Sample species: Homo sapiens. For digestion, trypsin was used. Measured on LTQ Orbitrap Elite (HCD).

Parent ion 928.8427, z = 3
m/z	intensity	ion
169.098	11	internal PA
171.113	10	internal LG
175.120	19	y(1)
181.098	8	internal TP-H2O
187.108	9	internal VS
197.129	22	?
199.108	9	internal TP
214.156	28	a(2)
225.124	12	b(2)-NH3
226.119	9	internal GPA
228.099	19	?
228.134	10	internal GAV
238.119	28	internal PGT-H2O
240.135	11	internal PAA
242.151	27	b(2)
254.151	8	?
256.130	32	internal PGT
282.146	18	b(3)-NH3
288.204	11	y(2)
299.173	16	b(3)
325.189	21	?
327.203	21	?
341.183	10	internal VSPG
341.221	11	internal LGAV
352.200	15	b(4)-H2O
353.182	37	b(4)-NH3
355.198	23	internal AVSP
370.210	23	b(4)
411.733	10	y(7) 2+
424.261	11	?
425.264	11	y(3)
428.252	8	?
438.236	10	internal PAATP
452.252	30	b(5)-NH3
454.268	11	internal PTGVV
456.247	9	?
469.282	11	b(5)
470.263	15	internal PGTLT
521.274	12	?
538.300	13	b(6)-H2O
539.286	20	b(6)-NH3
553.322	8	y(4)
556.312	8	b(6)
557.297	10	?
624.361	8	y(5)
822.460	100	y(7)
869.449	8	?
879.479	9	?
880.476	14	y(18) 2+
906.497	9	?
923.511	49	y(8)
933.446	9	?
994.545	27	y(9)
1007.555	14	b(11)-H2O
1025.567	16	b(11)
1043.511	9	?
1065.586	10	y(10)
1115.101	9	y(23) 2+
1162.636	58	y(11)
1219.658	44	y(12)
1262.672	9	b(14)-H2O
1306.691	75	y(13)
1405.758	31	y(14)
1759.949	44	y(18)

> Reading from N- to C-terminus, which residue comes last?
Arginine, i.e. R.

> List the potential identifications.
{"QLGAVSPGTLTPTGVVSGPAATPTAQHLR": "99%"}